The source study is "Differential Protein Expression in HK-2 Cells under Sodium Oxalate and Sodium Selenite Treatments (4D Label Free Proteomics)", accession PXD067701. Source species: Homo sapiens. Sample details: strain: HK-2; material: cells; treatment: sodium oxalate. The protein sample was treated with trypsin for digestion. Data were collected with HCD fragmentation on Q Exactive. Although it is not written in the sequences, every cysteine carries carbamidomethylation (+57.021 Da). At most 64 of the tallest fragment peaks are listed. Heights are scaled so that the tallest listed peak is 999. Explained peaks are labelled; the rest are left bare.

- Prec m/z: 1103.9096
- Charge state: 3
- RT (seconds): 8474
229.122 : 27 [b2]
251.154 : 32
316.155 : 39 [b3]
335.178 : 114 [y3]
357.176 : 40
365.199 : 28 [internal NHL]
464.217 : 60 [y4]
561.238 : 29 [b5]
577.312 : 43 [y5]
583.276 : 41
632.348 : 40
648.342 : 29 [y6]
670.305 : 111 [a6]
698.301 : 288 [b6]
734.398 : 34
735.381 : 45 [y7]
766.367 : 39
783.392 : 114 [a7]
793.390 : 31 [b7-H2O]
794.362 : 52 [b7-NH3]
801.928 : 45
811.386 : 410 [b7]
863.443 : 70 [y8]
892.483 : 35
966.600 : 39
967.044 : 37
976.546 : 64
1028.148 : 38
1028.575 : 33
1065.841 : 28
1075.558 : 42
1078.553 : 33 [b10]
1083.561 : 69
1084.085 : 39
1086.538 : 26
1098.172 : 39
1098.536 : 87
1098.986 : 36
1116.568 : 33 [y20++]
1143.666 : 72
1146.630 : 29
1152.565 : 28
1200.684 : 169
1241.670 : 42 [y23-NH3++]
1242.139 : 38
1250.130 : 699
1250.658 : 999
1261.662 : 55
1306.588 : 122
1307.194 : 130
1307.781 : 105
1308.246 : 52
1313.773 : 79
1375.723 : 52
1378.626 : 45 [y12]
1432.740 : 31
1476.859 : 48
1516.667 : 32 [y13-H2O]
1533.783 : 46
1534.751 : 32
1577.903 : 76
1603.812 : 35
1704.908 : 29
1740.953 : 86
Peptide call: DISMNHLPGLLTSLLGLRPECEQSALEGMK (confidence 90%)
Mods: only the fixed ones; Formula: C141H237N39O46S3; Matched intensity: 30%; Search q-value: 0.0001; Source protein: Proline-, glutamic acid- and leucine-rich protein 1 (PELP1, Q8IZL8); Organism: Homo sapiens; Precursor neutral mass: 3308.707 Da